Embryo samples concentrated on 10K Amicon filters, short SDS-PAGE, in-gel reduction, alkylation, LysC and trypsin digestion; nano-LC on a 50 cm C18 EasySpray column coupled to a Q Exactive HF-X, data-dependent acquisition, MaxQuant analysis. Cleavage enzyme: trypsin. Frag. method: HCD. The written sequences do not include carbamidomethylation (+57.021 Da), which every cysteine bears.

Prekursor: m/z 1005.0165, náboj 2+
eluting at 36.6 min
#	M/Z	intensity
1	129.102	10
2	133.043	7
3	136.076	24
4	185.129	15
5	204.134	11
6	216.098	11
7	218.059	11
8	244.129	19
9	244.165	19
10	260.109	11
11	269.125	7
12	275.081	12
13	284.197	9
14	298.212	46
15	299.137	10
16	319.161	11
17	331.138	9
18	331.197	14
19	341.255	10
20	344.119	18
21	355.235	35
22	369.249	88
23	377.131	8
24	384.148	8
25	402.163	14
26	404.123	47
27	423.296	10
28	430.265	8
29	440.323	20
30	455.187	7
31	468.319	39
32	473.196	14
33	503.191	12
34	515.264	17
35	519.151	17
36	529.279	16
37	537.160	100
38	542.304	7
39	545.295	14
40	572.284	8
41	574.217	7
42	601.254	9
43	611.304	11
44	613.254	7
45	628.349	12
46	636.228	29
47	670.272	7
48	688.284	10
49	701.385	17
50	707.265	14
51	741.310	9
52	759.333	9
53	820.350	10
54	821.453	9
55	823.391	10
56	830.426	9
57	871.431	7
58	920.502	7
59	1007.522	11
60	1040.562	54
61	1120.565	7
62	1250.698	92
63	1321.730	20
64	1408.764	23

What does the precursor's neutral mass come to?
Applying (m/z − 1.00728) × 2 yields 2008.018 Da.

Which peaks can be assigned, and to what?
y2 +PK = 244.17; y3 +S = 331.20; y4 +V = 430.27; y5 +D = 545.30; y7 +GV = 701.39; y8 +E = 830.43; y10 +PL = 1040.56; y12 +PL = 1250.70; y13 +A = 1321.73; y14 +S = 1408.76; b5 = 402.16; b6 +A = 473.20; b7 +Q = 601.25; b8 +S = 688.28; b9 +A = 759.33; y1-18 = 129.10; b5-18 = 384.15; b6-18 = 455.19; b8-18 = 670.27; b9-18 = 741.31; internal SGA = 216.10; internal PLEGVD = 611.30

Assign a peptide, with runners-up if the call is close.
AADSGAQSAPLPLEGVDVSPK [99%]

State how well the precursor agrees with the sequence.
The m/z calculates to 1005.0129, so the error is +3.6 ppm.

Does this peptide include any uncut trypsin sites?
No.

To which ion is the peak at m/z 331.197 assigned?
m/z 331.197 is due to y3, that is, the last 3 residues (SPK), charge 1+.

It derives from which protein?
peptidylprolyl isomerase (FKBP4, A0A3Q2HX27), residues 8 to 28.